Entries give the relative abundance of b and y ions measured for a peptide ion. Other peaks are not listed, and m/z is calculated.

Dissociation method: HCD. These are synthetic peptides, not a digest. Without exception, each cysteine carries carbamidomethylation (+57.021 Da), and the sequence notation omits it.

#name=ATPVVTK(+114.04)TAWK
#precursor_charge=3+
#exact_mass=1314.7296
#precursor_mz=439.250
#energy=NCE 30
        mz  intensity assignment
    147.11       34.0         y1
    173.09       83.0         b2
    253.14        2.0       y4^2
    333.19       35.0         y2
    369.21        1.0         b4
    404.23       30.0         y3
    406.24        2.0       b7^2
    424.73        7.0       y6^2
    468.28        2.0         b5
    474.27        9.0       y7^2
    505.28       55.0         y4
    572.33       65.0       y9^2
    747.41       23.0         y5
    811.47        6.0         b7
    848.46       60.0         y6
    947.53      100.0         y7
   1046.60       22.0         y8
//

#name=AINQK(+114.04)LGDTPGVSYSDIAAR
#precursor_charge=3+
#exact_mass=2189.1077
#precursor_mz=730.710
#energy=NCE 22
        mz  intensity assignment
    175.12        6.0         y1
    185.13       12.0         b2
    299.17        7.0         b3
    317.19        6.0         y3
    427.23        6.0         b4
    430.28        5.0         y4
    441.72        4.0       y8^2
    528.28       17.0       b9^2
    545.30       10.0         y5
    568.29      100.0      y11^2
    605.31        9.0      b11^2
    618.81       17.0      y12^2
    632.34       35.0         y6
    654.85       18.0      b12^2
    669.37       18.0         b5
    698.36       11.0      b13^2
    704.84        8.0      y14^2
    761.38       21.0      y15^2
    782.45       15.0         b6
    795.40       30.0         y7
    882.43       97.0         y8
    937.47        5.0      b17^2
    946.48        7.0      y17^2
    954.50       13.0         b8
    981.50        4.0         y9
   1003.50       28.0      y18^2
   1038.52       18.0        y10
   1055.55       31.0         b9
   1135.57       22.0        y11
//

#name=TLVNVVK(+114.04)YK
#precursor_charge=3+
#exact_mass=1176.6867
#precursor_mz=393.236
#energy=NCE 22
        mz  intensity assignment
    147.11        8.0         y1
    215.14       20.0         b2
    310.18       23.0         y2
    314.21        7.0         b3
    326.19        3.0       y4^2
    375.73        2.0       y5^2
    432.75        2.0       y6^2
    482.28       12.0       y7^2
    527.32       34.0         b5
    552.31      100.0         y3
    651.38       30.0         y4
    750.45       14.0         y5
    864.49        7.0         y6
//

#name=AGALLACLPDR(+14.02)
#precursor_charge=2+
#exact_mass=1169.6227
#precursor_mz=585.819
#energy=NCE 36
        mz  intensity assignment
    129.07        9.0         b2
    189.13       30.0         y1
    200.10       48.0         b3
    313.19       26.0         b4
    337.67        1.0       y5^2
    401.21       22.0         y3
    426.27        4.0         b5
    514.30       14.0         y4
    674.33       45.0         y5
    745.37      100.0         y6
    858.45       61.0         y7
    971.53        7.0         y8
   1042.57        1.0         y9
//

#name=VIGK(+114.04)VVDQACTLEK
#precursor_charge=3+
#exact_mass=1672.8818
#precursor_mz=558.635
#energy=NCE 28
        mz  intensity assignment
    147.11       18.0         y1
    213.16       36.0         b2
    276.16        9.0         y2
    389.24        6.0         y3
    413.25        8.0       b7^2
    477.27        4.0       b8^2
    490.29       11.0         y4
    512.32       10.0         b4
    611.39        8.0         b5
    650.32       27.0         y5
    702.86       11.0      y11^2
    721.35       44.0         y6
    731.37      100.0      y12^2
    787.91       30.0      y13^2
    849.41       24.0         y7
    964.44       46.0         y8
   1063.51       51.0         y9
   1162.58       49.0        y10
//